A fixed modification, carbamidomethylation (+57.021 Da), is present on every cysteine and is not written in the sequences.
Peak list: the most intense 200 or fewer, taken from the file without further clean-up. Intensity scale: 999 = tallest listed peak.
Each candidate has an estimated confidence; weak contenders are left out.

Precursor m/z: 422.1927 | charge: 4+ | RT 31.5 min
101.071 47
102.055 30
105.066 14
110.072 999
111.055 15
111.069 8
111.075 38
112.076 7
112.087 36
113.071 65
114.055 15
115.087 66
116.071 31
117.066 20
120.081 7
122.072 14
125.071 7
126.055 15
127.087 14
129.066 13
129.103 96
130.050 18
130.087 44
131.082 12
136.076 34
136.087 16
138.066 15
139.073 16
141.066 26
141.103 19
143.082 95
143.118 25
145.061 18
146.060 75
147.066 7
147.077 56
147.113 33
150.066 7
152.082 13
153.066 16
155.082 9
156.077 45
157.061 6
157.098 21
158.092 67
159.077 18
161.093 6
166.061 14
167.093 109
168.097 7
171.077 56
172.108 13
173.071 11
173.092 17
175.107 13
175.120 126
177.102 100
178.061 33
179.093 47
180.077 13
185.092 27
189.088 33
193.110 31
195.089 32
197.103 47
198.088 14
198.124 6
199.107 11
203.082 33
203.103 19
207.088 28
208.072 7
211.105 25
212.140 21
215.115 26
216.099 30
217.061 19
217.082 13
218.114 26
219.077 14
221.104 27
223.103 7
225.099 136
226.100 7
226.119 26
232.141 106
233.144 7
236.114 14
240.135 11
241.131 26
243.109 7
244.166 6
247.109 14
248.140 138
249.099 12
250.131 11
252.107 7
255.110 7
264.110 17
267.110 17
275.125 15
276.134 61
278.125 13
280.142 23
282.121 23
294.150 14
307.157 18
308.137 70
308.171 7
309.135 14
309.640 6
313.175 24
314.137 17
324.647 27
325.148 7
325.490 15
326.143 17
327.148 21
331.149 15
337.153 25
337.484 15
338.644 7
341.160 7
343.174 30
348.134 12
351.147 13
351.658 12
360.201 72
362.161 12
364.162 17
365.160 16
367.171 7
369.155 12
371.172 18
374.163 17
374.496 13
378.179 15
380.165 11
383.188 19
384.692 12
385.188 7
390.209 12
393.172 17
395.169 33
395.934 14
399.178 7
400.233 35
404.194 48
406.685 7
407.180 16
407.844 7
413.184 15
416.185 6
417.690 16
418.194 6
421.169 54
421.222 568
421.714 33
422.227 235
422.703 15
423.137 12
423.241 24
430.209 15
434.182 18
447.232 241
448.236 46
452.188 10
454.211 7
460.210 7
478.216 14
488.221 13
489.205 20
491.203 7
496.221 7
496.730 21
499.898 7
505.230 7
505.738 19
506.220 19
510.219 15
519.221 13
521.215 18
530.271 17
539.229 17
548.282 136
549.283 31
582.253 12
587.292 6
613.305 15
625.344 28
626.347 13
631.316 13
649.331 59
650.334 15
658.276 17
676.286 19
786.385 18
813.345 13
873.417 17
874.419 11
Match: (+26)-SGHSGSHHSHTTSQGR - 90%
Error: +0.2 ppm; Backbone bonds with an ion: 15 of 15; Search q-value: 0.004; Source protein: Filaggrin (FLG, P20930); Protein's organism: Homo sapiens; Precursor neutral mass: 1684.742 Da; Order not shown by the fragments: none
Assigned peaks: 101.071 = immonium Q, 110.072 = immonium H, 111.075 = immonium H isotope, 112.087 = immonium R-NH3, 114.055 = b1+, 117.066 = int(SG-CO), 143.082 = a2+, 145.061 = int(SG), 153.066 = b2-H2O+, 158.092 = y1-NH3+, 161.093 = int(TS-CO), 167.093 = int(GH-CO), 168.097 = int(GH-CO) isotope, 171.077 = b2+, 175.107 = int(TT-CO), 175.120 = y1+, 185.092 = int(TT-H2O), 189.088 = int(TS), 195.089 = int(GH), 197.103 = int(HS-CO), 198.088 = b4++, 203.103 = int(TT), 207.088 = int(HS-H2O), 215.115 = y2-NH3+, 216.099 = int(SQ), 225.099 = int(HS), 226.100 = int(HS) isotope, 232.141 = y2+, 233.144 = y2+ isotope, 264.110 = int(GHS-H2O), 275.125 = int(HH), 280.142 = a3+, 282.121 = int(GHS), 308.137 = b3+, 338.644 = b7++, 343.174 = y3-NH3+, 360.201 = y3+, 362.161 = int(SHH), 367.171 = a4+, 369.155 = int(HSGS), 380.165 = b11+++, 383.188 = y10+++, 384.692 = y7-H2O++, 385.188 = y7-NH3++, 395.169 = b4+, 407.180 = b8++, 417.690 = prec-H2O++++, 418.194 = int(TTSQ), 430.209 = y4-NH3+, 434.182 = b5-H2O+, 447.232 = y4+, 448.236 = y4+ isotope, 452.188 = b5+, 460.210 = y13+++, 496.730 = y9-H2O++, 505.738 = y9++, 510.219 = b10-H2O++, 519.221 = b10++, 521.215 = b6-H2O+, 530.271 = y5-H2O+, 539.229 = b6+, 548.282 = y5+, 549.283 = y5+ isotope, 631.316 = y6-H2O+, 649.331 = y6+, 650.334 = y6+ isotope, 658.276 = b7-H2O+, 676.286 = b7+, 786.385 = y7+, 813.345 = b8+, 873.417 = y8+, 874.419 = y8+ isotope

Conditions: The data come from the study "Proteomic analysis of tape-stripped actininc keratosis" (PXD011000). Organism of origin: Homo sapiens. Experimental condition: material: skin stratum corneum (tape strip); clinical group: actinic keratosis lesion. Protease: trypsin. MS2 spectra: HCD, acquired on Q Exactive.